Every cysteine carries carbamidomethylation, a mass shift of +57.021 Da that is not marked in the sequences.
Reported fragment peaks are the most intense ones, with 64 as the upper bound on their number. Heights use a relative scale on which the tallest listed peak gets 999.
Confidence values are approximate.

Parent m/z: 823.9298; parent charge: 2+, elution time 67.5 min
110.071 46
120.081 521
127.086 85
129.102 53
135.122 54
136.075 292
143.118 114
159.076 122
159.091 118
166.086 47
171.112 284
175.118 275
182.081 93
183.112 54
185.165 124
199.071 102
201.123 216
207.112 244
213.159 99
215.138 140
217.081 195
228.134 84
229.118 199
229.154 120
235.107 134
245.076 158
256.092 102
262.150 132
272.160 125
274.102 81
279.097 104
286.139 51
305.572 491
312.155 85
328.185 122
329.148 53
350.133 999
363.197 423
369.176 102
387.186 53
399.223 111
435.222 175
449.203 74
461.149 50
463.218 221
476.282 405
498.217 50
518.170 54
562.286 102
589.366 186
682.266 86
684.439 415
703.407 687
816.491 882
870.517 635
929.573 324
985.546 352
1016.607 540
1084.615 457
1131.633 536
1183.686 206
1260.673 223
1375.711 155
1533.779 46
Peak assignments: y1 175.118; y2 262.150; y3 363.197; y4 476.282; y5 589.366; y6 703.407; y7 816.491; y8 929.573; y9 1016.607; y10 1131.633; y11 1260.673; y12 1375.711; y14 1533.779; b2 171.112; b3 272.160; b4 387.186; b4-H2O 369.176; b5-H2O 498.217; a2 143.118; internal GTD-H2O 256.092; internal GTD 274.102; internal TDED 461.149
Sequence: LGTDEDSILNLLTSR
Confidence: secure, 99%
Modified residues: none
Elemental formula: C69H119N19O27
Calculated monoisotopic mass: 1645.8523 Da
Precursor error: -4.4 ppm
Bond coverage: 14 of 14
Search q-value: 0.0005
Peptide ends: one end was not made by the enzyme
Stretches of unproven order: none

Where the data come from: Organism: Mus musculus. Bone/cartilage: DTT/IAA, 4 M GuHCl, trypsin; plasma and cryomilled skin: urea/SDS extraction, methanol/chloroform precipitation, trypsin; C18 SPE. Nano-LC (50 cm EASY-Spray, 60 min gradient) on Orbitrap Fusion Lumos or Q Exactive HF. Recorded for this sample: treatment: pulsed SILAC heavy lysine diet. Digestion of the proteins employed trypsin. The fragments were produced by HCD.